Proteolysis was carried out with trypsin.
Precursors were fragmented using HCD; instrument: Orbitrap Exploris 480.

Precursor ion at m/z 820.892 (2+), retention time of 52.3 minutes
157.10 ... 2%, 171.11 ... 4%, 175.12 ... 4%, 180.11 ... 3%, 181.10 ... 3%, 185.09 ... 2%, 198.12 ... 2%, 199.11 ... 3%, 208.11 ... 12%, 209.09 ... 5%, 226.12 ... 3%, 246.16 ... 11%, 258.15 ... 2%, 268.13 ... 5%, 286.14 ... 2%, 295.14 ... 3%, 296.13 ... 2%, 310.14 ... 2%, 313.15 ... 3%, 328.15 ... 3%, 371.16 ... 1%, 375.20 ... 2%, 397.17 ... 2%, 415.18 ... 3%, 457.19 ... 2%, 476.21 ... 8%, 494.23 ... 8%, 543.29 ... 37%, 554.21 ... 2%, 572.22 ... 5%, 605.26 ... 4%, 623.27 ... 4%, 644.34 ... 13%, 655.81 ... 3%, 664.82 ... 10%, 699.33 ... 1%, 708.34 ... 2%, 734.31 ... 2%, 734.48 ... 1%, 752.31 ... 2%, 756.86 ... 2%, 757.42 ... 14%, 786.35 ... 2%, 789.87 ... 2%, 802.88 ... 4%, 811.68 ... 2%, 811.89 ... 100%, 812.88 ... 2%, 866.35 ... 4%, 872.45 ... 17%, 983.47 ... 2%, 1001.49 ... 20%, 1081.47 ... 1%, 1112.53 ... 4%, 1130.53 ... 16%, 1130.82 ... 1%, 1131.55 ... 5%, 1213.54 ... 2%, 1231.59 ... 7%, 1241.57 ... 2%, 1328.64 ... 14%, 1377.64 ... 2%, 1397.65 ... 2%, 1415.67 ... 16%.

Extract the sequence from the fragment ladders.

The precursor sits at m/z 820.892 with charge 2+, so the neutral mass is 1639.769 Da.

The y series is read from the C-terminus and starts from water plus a proton (19.018):
y1 175.12: +156.10 = R
y2 246.16: +71.04 = A
y3 375.20: +129.04 = E
y5 543.29: +168.09 = tentatively A + P, order unknown
y6 644.34: +101.05 = T
y7 757.42: +113.08 = L/I
y8 872.45: +115.03 = D
y9 1001.49: +129.04 = E
y10 1130.53: +129.04 = E
y11 1231.59: +101.06 = T
y12 1328.64: +97.05 = P
y13 1415.67: +87.03 = S
Mass difference, last y ion to MH+: 225.11 = tentatively P + Q, order unknown

Series: b; read from: N-terminus; start: a proton (1.007):
b2 226.12: +225.11 = tentatively P + Q, order unknown
b3 313.15: +87.03 = S

Together the steps give [225.11]SPTEEDLT[168.09]EAR, with each open stretch written as its mass. I and L are not distinguished.

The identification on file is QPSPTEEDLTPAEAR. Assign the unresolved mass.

- QP: calculated 225.111, observed 225.11
- PA: calculated 168.090, observed 168.09
Peptide mass: 1639.769 Da (calculated).

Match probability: 99%
Matched peaks: PS-CO internal = 157.10, PT-CO internal = 171.11, y1 = 175.12, PT-H2O internal = 181.10, PS internal = 185.09, a2 = 198.12, PT internal = 199.11, b2-H2O = 208.11, b2-NH3 = 209.09, b2 = 226.12, y2 = 246.16, SPT-H2O internal = 268.13, SPT internal = 286.14, b3-H2O = 295.14, b3-NH3 = 296.13, PTE-H2O internal = 310.14, b3 = 313.15, PTE internal = 328.15, y3 = 375.20, SPTE internal = 415.18, PTEE internal = 457.19, b5-NH3 = 494.23, y5 = 543.29, PTEED internal = 572.22, b6-NH3 = 623.27, y6 = 644.34, y12-H2O++ = 655.81, y12++ = 664.82, y13-H2O++ = 699.33, y13++ = 708.34, b7-NH3 = 752.31, y14++ = 756.86, y7 = 757.42, precursor-H2O++ = 811.89, b8-H2O = 866.35, y8 = 872.45, y9-H2O = 983.47, y9 = 1001.49, b10-NH3 = 1081.47, y10-H2O = 1112.53, y10 = 1130.53, y11 = 1231.59, y12 = 1328.64, y13-H2O = 1397.65, y13 = 1415.67